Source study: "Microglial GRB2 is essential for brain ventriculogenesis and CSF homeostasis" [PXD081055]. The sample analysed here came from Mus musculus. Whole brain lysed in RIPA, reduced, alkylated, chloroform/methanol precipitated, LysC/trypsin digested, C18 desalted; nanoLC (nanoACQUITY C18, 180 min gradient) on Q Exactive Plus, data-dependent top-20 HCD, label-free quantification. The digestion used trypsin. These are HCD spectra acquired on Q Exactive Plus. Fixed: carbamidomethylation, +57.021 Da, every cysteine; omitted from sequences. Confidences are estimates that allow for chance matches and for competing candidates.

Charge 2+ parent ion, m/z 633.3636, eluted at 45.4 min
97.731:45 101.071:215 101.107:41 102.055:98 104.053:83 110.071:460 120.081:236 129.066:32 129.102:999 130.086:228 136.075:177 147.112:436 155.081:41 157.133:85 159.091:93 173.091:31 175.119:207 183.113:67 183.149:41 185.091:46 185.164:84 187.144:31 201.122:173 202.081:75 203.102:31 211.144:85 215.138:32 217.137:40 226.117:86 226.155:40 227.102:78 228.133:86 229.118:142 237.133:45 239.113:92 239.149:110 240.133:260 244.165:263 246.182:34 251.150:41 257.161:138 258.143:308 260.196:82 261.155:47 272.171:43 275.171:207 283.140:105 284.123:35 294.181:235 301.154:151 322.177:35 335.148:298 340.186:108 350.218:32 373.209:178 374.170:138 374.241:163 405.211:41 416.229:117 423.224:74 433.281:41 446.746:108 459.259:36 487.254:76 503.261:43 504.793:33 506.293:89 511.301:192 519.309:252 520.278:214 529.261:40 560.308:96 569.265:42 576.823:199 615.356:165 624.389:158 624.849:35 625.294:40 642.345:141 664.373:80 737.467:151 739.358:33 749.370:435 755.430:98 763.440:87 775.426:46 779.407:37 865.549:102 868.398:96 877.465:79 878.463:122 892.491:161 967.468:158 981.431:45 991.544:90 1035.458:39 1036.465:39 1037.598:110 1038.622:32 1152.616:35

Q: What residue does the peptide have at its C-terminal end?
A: Lysine, K.

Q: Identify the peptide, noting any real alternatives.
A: LDGDKLIHVQK (confident)

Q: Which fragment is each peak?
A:
101.071  immonium Q
101.107  immonium K
110.071  immonium H
129.102  y1-H2O
130.086  y1-NH3
147.112  y1
201.122  a2
229.118  b2
257.161  y2-H2O
258.143  a3
275.171  y2
350.218  internal IHV
374.241  y3
433.281  y7^2+
446.746  b8^2+
511.301  y4
519.309  y9^2+
529.261  b5
560.308  b10^2+
576.823  y10^2+
624.389  y5
624.849  prec-NH3^2+
642.345  b6
737.467  y6
755.430  b7
865.549  y7
892.491  b8
991.544  b9
1037.598  y9
1152.616  y10